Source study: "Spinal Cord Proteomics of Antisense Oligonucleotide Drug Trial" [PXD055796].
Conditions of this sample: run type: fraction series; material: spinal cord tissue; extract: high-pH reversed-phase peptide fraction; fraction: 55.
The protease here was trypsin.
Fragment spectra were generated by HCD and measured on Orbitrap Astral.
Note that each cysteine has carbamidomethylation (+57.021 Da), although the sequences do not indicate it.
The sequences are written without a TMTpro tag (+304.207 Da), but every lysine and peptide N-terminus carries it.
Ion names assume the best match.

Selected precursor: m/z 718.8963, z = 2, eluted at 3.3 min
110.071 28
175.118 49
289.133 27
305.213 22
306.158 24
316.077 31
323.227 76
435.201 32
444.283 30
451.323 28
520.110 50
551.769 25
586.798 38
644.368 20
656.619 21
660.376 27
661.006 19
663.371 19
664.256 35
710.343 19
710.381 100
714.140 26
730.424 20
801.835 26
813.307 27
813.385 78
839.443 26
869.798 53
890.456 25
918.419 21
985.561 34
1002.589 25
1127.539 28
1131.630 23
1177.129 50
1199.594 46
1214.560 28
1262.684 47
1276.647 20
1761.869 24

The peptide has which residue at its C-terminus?
Arginine, i.e. R.

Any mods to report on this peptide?
Nope.

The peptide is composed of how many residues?
Its length is 9 residues.

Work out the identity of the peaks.
175.118 y_1 +R, 306.158 y_2 +M, 435.201 y_3 +E, 444.283 b_5^2, 1002.589 b_6 +D, 1131.630 b_7 +E, 1262.684 b_8 +M, 289.133 y_2-17, 644.368 b_3-17, 985.561 b_6-17, 710.381 p-17^2, 305.213 whole tag

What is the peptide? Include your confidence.
RAEILDEMR, probability 98%

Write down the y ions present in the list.
y1, y2 and y3.

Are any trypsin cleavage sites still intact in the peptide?
1, namely after R1.